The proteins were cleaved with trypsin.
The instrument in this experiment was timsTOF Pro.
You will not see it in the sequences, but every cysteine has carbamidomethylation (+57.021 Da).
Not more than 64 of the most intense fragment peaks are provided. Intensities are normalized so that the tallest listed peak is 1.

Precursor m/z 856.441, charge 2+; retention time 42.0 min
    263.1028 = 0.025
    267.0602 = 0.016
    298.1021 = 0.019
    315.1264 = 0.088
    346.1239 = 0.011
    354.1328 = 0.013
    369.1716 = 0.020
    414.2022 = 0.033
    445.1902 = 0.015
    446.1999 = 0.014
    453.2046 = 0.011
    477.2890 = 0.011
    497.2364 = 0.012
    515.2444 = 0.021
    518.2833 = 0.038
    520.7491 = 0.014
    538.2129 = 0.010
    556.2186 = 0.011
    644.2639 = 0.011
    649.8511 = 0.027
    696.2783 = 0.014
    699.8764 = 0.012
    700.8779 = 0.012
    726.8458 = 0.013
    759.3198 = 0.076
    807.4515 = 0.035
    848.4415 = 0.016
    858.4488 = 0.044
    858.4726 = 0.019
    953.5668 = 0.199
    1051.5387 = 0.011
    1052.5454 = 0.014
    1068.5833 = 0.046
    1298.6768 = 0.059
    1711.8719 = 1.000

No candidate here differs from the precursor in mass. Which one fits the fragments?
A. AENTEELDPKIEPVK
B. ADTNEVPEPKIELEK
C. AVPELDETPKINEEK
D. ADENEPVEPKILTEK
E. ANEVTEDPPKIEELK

E, i.e. ANEVTEDPPKIEELK. Matched b and y ion counts: 1 for A, 1 for B, 0 for C, 0 for D and 11 for E.

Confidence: almost certain
Interpreted peaks: precursor at 1711.8719; y(8) at 953.5668; b(3) at 315.1264; b(7) at 759.3198; y(11) at 1298.6768; y(9) at 1068.5833; y(4) at 518.2833; b(4) at 414.2022; y(11)²⁺ at 649.8511; b(5) at 515.2444; b(3)-NH3 at 298.1021; internal VTED at 445.1902; b(13)²⁺ at 726.8458; b(5)-H2O at 497.2364; y(8)²⁺ at 477.2890; internal TED at 346.1239